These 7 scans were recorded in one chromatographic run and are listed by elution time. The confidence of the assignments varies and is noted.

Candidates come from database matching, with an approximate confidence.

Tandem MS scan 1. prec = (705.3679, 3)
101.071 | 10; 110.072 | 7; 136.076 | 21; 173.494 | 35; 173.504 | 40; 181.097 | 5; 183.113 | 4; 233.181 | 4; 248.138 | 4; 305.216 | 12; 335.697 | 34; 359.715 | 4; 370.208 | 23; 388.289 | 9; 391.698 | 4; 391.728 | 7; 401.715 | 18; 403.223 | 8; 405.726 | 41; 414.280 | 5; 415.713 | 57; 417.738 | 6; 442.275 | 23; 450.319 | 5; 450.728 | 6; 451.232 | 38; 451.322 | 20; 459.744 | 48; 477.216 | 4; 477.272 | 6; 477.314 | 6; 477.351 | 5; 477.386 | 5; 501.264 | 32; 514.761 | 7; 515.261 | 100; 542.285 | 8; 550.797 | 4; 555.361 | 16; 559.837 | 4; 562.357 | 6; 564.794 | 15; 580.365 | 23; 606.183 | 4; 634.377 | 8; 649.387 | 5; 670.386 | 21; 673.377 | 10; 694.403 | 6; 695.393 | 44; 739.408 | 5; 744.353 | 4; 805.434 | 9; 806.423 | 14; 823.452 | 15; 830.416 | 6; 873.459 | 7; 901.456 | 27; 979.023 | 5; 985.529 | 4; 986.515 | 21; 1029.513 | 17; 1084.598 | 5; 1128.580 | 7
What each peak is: 451.322: y1; 580.365: y2; 695.393: y3; 823.452: y4; 986.515: y5; 442.275: b1; 555.361: b2; 670.386: b3; 335.697: b3 2+; 830.416: b4; 415.713: b4 2+; 901.456: b5; 451.232: b5 2+; 1029.513: b6; 515.261: b6 2+; 1128.580: b7; 564.794: b7 2+; 562.357: y2-H2O; 805.434: y4-H2O; 806.423: y4-NH3; 403.223: y4-H2O 2+; 414.280: a1; 873.459: a5; 101.071: imm(Q); 110.072: imm(H); 136.076: imm(Y); 305.216: whole tag
Interpretation: [TMTpro]-HIDC[Carbamidomethyl]AQVYQN[Deamidated]EK[TMTpro]
Confidence: 0.98

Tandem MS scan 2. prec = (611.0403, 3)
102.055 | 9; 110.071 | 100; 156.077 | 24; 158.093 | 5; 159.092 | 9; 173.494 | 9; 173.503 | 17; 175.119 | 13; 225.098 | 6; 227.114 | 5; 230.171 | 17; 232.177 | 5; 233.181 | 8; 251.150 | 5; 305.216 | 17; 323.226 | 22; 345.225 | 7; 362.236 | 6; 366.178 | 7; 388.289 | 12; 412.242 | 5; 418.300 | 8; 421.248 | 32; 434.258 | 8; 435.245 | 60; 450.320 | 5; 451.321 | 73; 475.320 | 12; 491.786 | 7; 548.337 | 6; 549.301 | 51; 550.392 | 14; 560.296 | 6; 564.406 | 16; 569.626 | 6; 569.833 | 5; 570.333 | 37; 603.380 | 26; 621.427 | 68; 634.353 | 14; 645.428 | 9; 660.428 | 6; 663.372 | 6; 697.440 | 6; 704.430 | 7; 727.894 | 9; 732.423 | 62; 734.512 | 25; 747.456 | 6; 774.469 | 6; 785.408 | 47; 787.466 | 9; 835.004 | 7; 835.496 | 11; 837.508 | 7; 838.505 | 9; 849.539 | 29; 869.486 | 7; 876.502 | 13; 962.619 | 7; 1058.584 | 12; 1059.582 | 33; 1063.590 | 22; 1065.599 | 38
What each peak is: 451.321: y1; 564.406: y2; 621.427: y3; 734.512: y4; 849.539: y5; 962.619: y6; 362.236: b1; 475.320: b2; 603.380: b3; 732.423: b4; 869.486: b5; 435.245: b5 2+; 491.786: b6 2+; 549.301: b7 2+; 634.353: b9 2+; 704.430: a4; 251.150: int(HI); 366.178: int(HID); 102.055: imm(E); 110.071: imm(H); 305.216: whole tag
Interpretation: [TMTpro]-GIQEHIDLGIK[TMTpro]
Confidence: 0.99

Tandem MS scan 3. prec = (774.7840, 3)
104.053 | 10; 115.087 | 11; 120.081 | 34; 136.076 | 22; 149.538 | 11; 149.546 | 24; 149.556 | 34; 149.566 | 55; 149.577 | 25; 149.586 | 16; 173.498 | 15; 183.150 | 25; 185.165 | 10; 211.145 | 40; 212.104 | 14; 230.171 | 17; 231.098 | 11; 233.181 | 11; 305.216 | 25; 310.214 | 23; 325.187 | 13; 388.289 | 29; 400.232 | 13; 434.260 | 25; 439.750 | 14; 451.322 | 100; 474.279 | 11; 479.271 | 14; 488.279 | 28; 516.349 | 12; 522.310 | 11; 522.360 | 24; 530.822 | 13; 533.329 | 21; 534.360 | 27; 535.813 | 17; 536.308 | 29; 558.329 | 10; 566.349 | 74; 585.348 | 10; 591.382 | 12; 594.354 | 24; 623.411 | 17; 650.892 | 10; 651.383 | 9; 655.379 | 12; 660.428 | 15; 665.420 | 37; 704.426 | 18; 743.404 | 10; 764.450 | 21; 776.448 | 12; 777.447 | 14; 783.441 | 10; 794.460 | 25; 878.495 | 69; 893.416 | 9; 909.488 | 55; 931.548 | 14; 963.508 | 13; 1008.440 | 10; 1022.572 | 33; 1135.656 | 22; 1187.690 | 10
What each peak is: 451.322: y1; 566.349: y2; 665.420: y3; 794.460: y4; 909.488: y5; 1022.572: y6; 1135.656: y7; 534.360: b2; 764.450: b4; 878.495: b5; 439.750: b5 2+; 488.279: b6 2+; 1187.690: b8; 594.354: b8 2+; 650.892: b9 2+; 776.448: y4-H2O; 516.349: b2-H2O; 479.271: b6-H2O 2+; 535.813: b7-H2O 2+; 536.308: b7-NH3 2+; 585.348: b8-H2O 2+; 183.150: int(PL-CO); 211.145: int(PL); 212.104: int(NP); 231.098: int(TE); 310.214: int(PLV); 325.187: int(NPL); 777.447: int(K[TMTpro]TEN); 305.216: whole tag
Interpretation: TK[TMTpro]TENPLVLIDEVDK[TMTpro]
Confidence: 0.99

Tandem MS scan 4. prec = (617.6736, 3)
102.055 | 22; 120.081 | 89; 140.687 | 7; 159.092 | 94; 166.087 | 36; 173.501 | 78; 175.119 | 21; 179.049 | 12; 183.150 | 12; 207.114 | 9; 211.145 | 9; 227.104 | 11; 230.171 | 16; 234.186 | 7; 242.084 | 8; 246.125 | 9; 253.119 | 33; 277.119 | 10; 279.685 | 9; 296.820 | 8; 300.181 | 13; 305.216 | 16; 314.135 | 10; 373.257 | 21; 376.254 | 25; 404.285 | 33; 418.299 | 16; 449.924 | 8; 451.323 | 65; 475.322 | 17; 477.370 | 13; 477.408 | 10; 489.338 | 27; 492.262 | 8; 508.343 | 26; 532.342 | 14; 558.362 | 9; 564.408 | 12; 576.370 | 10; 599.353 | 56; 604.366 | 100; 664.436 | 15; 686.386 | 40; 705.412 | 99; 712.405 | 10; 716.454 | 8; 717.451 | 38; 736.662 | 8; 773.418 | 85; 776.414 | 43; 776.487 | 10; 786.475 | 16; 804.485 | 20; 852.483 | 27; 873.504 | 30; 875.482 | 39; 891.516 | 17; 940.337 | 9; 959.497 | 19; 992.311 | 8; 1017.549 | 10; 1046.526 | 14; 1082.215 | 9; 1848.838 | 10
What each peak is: 175.119: y1; 373.257: y3; 599.353: y5; 300.181: y5 2+; 686.386: y6; 773.418: y7; 959.497: y8; 1046.526: y9; 376.254: b1; 489.338: b2; 604.366: b3; 717.451: b4; 804.485: b5; 891.516: b6; 786.475: b5-H2O; 873.504: b6-H2O; 576.370: a3; 776.487: a5; 227.104: int(PE); 314.135: int(SPE); 102.055: imm(E); 159.092: imm(W); 305.216: whole tag
Interpretation: [TMTpro]-ALDLSSWSSPEVVR via the M+1 peak
Confidence: 0.99

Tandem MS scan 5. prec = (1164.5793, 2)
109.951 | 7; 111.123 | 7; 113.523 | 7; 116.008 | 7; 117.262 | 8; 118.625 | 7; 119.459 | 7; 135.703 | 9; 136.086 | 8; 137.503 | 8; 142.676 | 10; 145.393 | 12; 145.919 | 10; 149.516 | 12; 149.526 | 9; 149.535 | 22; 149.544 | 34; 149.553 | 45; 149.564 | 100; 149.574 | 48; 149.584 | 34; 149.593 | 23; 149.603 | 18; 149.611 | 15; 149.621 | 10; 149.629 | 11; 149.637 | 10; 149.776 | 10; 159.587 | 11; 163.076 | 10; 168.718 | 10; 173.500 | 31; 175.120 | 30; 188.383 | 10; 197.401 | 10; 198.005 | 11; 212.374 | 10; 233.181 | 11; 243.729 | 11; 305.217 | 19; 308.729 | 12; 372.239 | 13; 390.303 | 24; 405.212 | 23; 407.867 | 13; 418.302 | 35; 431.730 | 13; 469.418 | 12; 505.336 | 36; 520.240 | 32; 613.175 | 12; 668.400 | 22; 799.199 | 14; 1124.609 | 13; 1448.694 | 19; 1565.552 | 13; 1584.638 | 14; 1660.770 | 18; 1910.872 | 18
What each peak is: 175.120: y1; 405.212: y3; 520.240: y4; 1448.694: y12; 1660.770: y14; 1910.872: y16; 418.302: b1; 505.336: b2; 668.400: b3; 390.303: a1; 305.217: whole tag
Interpretation: [TMTpro]-ISYPDLEEVQ[Deamidated]TLDDTER
Confidence: 0.70

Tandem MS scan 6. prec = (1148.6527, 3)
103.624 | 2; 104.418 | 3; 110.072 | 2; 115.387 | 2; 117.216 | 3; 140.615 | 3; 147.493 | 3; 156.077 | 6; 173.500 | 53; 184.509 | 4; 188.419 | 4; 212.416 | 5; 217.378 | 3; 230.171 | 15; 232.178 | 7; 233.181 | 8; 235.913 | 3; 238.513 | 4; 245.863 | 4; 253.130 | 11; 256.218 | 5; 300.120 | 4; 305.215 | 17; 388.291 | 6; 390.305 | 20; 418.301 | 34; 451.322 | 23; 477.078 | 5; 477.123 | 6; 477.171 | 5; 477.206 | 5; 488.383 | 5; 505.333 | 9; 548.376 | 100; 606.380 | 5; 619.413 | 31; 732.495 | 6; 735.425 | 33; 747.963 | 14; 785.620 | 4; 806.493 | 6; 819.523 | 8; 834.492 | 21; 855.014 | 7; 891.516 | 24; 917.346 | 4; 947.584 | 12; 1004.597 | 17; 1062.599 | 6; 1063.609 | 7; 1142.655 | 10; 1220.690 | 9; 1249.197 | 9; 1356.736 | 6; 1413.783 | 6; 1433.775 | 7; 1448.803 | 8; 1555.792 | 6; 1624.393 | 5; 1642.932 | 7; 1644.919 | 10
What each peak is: 451.322: y1; 548.376: y2; 619.413: y3; 732.495: y4; 819.523: y5; 947.584: y6; 747.963: y8 2+; 855.014: y10 2+; 418.301: b1; 505.333: b2; 606.380: b3; 735.425: b4; 834.492: b5; 891.516: b6; 1004.597: b7; 1220.690: b9; 1249.197: b18 2+; 1356.736: b20 2+; 1448.803: b22 2+; 390.305: a1; 806.493: a5; 1142.655: p-H2O 3+; 305.215: whole tag
Interpretation: [TMTpro]-ISTEVGITN[Deamidated]VDLSTVDK[TMTpro]DQSIAPK[TMTpro]
Confidence: 0.50
Runners-up: [TMTpro]-ISTEVGITNVDLSTVDK[TMTpro]DQSIAPK[TMTpro] via the M+1 peak (confidence 0.10)

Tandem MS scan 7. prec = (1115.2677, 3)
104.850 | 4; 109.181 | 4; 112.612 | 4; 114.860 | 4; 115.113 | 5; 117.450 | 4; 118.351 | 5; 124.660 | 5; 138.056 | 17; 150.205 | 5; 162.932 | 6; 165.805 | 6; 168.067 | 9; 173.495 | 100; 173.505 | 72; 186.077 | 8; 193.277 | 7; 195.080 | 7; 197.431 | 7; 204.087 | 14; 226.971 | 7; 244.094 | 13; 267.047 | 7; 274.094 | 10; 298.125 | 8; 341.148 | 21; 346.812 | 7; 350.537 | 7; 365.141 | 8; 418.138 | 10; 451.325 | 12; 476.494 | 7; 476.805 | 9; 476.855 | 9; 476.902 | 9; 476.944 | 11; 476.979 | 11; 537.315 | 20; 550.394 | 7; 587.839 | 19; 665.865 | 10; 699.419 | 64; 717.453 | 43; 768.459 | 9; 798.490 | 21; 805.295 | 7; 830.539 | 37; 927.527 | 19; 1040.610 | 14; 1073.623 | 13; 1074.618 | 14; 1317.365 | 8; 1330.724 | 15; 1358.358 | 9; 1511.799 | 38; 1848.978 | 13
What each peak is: 699.419: y6; 798.490: y7; 927.527: y8; 1040.610: y9; 1511.799: y13; 717.453: b4; 830.539: b5; 1073.623: b7; 1330.724: b10-H2O; 341.148: int(PDQ); 1074.618: b7 13C
Interpretation: [TMTpro]-GILEINETSSVLEAAPDQMIEVPNSIIR via the M+1 peak
Confidence: 0.90

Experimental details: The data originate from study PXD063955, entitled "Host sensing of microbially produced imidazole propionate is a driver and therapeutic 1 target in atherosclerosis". The origin of the sample is Mus musculus. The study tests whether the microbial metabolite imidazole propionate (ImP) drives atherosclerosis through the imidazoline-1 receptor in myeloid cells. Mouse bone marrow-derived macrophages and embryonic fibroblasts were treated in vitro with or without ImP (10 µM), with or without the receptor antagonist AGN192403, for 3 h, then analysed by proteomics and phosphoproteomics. The proteins had been digested by trypsin. Spectra from Orbitrap Fusion, fragmentation method HCD.